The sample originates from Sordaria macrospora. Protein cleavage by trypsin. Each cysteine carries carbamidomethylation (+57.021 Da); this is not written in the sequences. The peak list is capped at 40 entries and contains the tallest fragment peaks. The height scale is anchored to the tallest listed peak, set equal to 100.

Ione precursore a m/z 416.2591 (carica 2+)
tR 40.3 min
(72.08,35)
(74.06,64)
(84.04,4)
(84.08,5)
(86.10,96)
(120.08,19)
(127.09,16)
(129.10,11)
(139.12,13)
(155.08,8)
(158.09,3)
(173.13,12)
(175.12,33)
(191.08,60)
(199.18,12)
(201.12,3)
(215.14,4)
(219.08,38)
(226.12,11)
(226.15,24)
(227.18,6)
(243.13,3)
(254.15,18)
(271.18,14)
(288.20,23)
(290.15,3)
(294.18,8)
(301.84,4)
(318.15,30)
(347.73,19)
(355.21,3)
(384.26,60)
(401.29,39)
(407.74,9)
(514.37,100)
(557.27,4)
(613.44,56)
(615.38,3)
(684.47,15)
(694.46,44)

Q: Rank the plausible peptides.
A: M[Oxidation]AVLILR (99%)

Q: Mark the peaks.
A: Imm-V at 72.08, Imm-L/I at 86.10, b2-CH4SO at 155.08, y1-NH3 at 158.09, y1 at 175.12, a2 at 191.08, internal LI-CO at 199.18, b2 at 219.08, internal LI at 227.18, b3-CH4SO at 254.15, y2-NH3 at 271.18, y2 at 288.20, a3 at 290.15, b3 at 318.15, y3-NH3 at 384.26, y3 at 401.29, precursor-NH3(2+) at 407.74, y4 at 514.37, y5 at 613.44, y6 at 684.47

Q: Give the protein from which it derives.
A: Clp R domain-containing protein (SMACR_08097, A0A8S8ZQW4), residues 863 to 869.

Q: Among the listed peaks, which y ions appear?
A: y1, y2, y3, y4, y5 and y6.